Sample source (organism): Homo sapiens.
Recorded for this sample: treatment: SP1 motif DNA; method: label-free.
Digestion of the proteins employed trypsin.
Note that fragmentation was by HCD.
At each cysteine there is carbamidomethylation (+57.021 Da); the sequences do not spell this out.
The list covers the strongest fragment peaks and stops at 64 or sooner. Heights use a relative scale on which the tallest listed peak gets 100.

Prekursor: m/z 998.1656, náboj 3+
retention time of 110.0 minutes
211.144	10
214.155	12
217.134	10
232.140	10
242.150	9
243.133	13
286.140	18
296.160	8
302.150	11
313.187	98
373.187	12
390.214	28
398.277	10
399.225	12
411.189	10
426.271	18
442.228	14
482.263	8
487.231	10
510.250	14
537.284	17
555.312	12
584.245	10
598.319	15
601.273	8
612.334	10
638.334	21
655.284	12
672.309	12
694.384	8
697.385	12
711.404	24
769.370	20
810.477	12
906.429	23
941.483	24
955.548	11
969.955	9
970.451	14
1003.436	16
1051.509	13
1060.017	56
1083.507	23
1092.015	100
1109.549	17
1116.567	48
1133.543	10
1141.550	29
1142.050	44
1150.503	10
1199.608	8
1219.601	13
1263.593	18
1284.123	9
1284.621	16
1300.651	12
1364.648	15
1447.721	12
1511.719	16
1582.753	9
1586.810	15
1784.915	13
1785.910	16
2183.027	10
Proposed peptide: LAQIEGVVPFGANNAFTM[Oxidation]PLHMTFWGK
Match probability: 0.99
Also possible: none
Calculated mass: 2991.4775 Da | Mass error: -0.9 ppm | Matched intensity: 79% | From protein: Helicase-like transcription factor (HLTF, Q14527) | Residues: 127-153 | Taxon: Homo sapiens | Neutral mass: 2991.475 Da | Order not fixed by the main ion series: L1-Q3, P9-F10, G11-N14, P19-L20, W25-K27
Identified fragments:
211.144	10 internal PL
214.155	12 internal QI-CO
217.134	10 n/a
232.140	10 n/a
242.150	9 internal QI
243.133	13 internal IE
286.140	18 internal EGV
296.160	8 b3-NH3
302.150	11 internal PFG
313.187	98 b3
373.187	12 y3-NH3
390.214	28 y3
398.277	10 a4
399.225	12 internal IEGV
411.189	10 n/a
426.271	18 b4
442.228	14 internal AQIE
482.263	8 n/a
487.231	10 internal PFGAN
510.250	14 n/a
537.284	17 y4
555.312	12 b5
584.245	10 n/a
598.319	15 n/a
601.273	8 internal PFGANN
612.334	10 b6
638.334	21 y5
655.284	12 n/a
672.309	12 n/a
694.384	8 b7-NH3
697.385	12 n/a
711.404	24 b7
769.370	20 y6
810.477	12 b8
906.429	23 y7
941.483	24 n/a
955.548	11 n/a
969.955	9 y17 2+
970.451	14 y17 2+ isotope
1003.436	16 n/a
1051.509	13 n/a
1060.017	56 y19-CH4SO 2+
1083.507	23 y19-NH3 2+
1092.015	100 y19 2+
1109.549	17 y20-CH4SO 2+
1116.567	48 y9
1133.543	10 n/a
1141.550	29 y20 2+
1142.050	44 y20 2+ isotope
1150.503	10 n/a
1199.608	8 y10-CH4SO
1219.601	13 y22 2+
1263.593	18 y10
1284.123	9 y23 2+
1284.621	16 y23 2+ isotope
1300.651	12 y11-CH4SO
1364.648	15 y11
1447.721	12 y12-CH4SO
1511.719	16 y12
1582.753	9 y13
1586.810	15 n/a
1784.915	13 n/a
1785.910	16 n/a
2183.027	10 y19